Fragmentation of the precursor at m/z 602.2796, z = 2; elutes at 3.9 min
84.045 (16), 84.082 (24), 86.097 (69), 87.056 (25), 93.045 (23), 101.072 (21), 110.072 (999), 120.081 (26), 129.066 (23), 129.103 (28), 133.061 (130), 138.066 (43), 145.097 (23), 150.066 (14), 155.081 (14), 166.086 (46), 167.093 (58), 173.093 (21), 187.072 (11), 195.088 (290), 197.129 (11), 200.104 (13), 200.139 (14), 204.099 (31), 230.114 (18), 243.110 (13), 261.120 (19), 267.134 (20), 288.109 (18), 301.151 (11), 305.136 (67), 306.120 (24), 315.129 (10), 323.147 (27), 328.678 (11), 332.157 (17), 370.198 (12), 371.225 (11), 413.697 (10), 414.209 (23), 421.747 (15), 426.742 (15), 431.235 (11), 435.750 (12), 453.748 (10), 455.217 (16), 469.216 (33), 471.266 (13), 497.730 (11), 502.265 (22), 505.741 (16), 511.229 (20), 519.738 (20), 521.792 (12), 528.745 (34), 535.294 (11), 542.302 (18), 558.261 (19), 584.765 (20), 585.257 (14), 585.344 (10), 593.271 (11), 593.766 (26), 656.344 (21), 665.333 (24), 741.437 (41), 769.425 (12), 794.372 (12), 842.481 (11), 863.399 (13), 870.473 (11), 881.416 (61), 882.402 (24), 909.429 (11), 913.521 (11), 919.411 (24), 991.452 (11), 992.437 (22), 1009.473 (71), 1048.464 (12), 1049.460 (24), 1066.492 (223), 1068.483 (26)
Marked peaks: 166.086 = y_1 +F, 267.134 = y_2 +T, 665.333 = y_5 +RNQ, 881.416 = y_7 +SE, 1009.473 = y_8 +Q, 1066.492 = y_9 +G, 195.088 = b_2 +HG, 323.147 = b_3 +Q, 469.216 = b_8^2, 519.738 = b_9^2 +T, 863.399 = y_7-H2O, 991.452 = y_8-H2O, 992.437 = y_8-NH3, 1049.460 = y_9-NH3, 305.136 = b_3-H2O, 306.120 = b_3-NH3, 919.411 = b_8-H2O, 511.229 = b_9-NH3^2, 167.093 = a_2, 593.271 = precursor-H2O^2, 593.766 = precursor-NH3^2, 230.114 = internal QT, 243.110 = internal NQ, 84.045 = immonium E-H2O, 87.056 = immonium N, 101.072 = immonium Q, 110.072 = immonium H, 120.081 = immonium F
Rank 1: HGQSERNQTF [very strong]
Modified residues: none | Monoisotopic mass: 1202.5428 Da | Mass error: +1.5 ppm | Explained intensity: 67% | Taxon: Nitrospira moscoviensis | Order not fixed by the main ion series: S4-E5, R6-Q8

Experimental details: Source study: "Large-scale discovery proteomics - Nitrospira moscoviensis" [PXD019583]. The sample comes from Nitrospira moscoviensis. The digest was prepared with chymotrypsin. The data come from Q Exactive.